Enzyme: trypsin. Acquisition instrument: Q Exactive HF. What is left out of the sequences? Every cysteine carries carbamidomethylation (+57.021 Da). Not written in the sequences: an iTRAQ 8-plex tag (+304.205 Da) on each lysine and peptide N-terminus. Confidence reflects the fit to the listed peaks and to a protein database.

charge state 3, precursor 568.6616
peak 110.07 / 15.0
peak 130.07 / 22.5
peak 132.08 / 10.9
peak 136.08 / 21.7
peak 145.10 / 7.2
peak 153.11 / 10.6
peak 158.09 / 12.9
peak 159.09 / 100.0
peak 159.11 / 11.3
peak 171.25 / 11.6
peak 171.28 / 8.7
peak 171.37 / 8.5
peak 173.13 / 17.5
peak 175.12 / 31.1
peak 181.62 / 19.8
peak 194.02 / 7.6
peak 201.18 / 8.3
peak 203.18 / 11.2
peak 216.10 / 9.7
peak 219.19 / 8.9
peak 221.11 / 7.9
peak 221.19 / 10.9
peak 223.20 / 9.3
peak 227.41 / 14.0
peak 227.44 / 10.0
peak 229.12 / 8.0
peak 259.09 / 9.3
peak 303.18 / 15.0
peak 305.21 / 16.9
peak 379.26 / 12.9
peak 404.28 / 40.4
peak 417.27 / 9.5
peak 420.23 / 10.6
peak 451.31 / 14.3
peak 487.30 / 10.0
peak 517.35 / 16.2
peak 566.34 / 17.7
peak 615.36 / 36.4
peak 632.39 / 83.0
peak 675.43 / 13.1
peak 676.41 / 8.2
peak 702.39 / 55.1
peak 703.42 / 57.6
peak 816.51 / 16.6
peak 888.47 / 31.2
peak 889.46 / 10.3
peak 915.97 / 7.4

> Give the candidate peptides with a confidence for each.
VLDAIWSGAALGAR 0.99

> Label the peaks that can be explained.
175.12: y1 +R; 303.18: y3 +GA; 487.30: y5 +AL; 615.36: y7 +GA; 702.39: y8 +S; 888.47: y9 +W; 404.28: b1 +V; 632.39: b3 +LD; 703.42: b4 +A; 816.51: b5 +I; 158.09: y1-NH3; 216.10: internal-SGA; 159.09: imm(W)

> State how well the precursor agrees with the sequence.
With a calculated m/z of 568.6630, the error comes to -2.5 ppm.

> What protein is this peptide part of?
Nucleolar protein 9 (A0A8C2P2N8), residues 564 to 577 (not unique: other genes encoding it, 1).

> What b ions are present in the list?
b1, b3, b4 and b5.